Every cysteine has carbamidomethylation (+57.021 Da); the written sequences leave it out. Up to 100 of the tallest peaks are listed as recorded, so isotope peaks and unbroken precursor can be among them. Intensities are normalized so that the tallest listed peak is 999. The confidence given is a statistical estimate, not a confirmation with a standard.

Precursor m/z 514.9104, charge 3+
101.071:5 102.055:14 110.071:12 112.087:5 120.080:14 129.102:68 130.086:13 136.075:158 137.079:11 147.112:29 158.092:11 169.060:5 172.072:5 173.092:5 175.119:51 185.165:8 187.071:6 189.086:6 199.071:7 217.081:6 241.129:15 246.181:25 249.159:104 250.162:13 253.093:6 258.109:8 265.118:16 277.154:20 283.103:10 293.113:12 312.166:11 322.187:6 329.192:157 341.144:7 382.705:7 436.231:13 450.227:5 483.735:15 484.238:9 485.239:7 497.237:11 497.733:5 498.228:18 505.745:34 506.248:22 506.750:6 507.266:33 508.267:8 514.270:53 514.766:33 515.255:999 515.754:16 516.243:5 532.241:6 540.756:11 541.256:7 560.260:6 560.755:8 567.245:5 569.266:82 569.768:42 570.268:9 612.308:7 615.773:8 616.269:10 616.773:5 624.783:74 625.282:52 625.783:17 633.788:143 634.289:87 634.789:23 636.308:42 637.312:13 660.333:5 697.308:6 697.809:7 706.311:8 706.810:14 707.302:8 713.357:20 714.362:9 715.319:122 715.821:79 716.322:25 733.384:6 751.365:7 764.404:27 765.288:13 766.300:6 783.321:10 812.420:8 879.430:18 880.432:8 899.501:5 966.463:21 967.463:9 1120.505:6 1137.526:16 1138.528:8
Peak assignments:
- 102.055: immonium E
- 112.087: immonium R-NH3
- 120.080: immonium F
- 136.075: immonium Y
- 137.079: immonium Y iso1
- 158.092: y1-NH3
- 169.060: int(EG-H2O)
- 172.072: int(GN)
- 175.119: y1
- 187.071: int(EG)
- 249.159: a2
- 250.162: a2 iso1
- 265.118: int(YE-CO)
- 277.154: b2
- 293.113: int(YE)
- 322.187: y2
- 382.705: y6++
- 436.231: y3
- 483.735: y8++
- 484.238: y8++ iso1
- 507.266: y4
- 508.267: y4 iso1
- 532.241: y9-NH3++
- 540.756: y9++
- 541.256: y9++ iso1
- 560.260: y10-H2O++
- 560.755: y10-NH3++
- 569.266: y10++
- 569.768: y10++ iso1
- 570.268: y10++ iso2
- 624.783: y11-H2O++
- 625.282: y11-H2O++ iso1
- 625.783: y11-H2O++ iso2
- 633.788: y11++
- 634.289: y11++ iso1
- 634.789: y11++ iso2
- 636.308: y5
- 637.312: y5 iso1
- 706.311: y12-H2O++
- 706.810: y12-NH3++
- 715.319: y12++
- 715.821: y12++ iso1
- 716.322: y12++ iso2
- 764.404: y6
- 879.430: y7
- 880.432: y7 iso1
- 966.463: y8
- 967.463: y8 iso1
- 1120.505: y10-NH3
- 1137.526: y10
- 1138.528: y10 iso1
Proposed peptide: LYEGNSDKEANFR, probability 0.99
Molecular formula: C66H99N19O24
Calculated mass: 1541.7110 Da
Precursor error: -1.1 ppm
Matched intensity: 46%
Backbone bonds with an ion: 12 of 12
Precursor neutral mass: 1541.709 Da
Stretches of unproven order: none

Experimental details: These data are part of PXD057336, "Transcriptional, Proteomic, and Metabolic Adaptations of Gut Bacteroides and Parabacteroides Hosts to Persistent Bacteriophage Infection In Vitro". Digested with trypsin. The spectra come from Orbitrap Exploris 480, and fragmentation was by HCD.